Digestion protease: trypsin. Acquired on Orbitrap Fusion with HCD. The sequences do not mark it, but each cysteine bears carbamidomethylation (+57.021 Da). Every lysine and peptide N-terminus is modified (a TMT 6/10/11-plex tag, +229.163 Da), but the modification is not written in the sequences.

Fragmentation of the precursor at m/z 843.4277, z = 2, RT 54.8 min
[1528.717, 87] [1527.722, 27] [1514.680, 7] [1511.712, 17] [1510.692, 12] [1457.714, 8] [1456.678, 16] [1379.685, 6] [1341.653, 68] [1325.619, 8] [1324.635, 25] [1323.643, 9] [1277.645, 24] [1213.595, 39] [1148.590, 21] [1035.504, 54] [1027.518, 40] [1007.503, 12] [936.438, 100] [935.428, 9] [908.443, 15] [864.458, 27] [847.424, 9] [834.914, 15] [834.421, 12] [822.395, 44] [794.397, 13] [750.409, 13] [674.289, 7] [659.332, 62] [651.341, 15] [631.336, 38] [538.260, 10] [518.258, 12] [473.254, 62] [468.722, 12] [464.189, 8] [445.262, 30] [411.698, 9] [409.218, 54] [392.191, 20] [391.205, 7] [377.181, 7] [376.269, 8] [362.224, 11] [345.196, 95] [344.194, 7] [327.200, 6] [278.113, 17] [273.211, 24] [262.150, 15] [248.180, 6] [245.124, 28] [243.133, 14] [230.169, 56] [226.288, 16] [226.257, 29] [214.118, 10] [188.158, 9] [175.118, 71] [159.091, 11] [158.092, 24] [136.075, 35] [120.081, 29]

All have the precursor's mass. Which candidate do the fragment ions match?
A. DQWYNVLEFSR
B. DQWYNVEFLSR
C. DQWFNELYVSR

A

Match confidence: near certain
Assigned peaks:
936.438: b5
345.196: b1
175.118: y1
1341.653: y10
473.254: b2
659.332: b3
230.169: whole tag
409.218: y3
1035.504: b6
822.395: b4
1027.518: y8
1213.595: y9
631.336: a3
136.075: immonium Y
445.262: a2
120.081: immonium F
245.124: y2-NH3
864.458: y7
1324.635: y10-NH3
158.092: y1-NH3
1148.590: b7
392.191: y3-NH3
278.113: internal YN
651.341: y5
908.443: a5
262.150: y2
834.914: precursor-NH3^2
243.133: internal LE
794.397: a4
750.409: y6
834.421: precursor-H2O^2
159.091: immonium W
214.118: internal NV
538.260: y4
1323.643: y10-H2O
847.424: y7-NH3
464.189: internal WYN
391.205: y3-H2O
377.181: internal YNV
327.200: internal NVL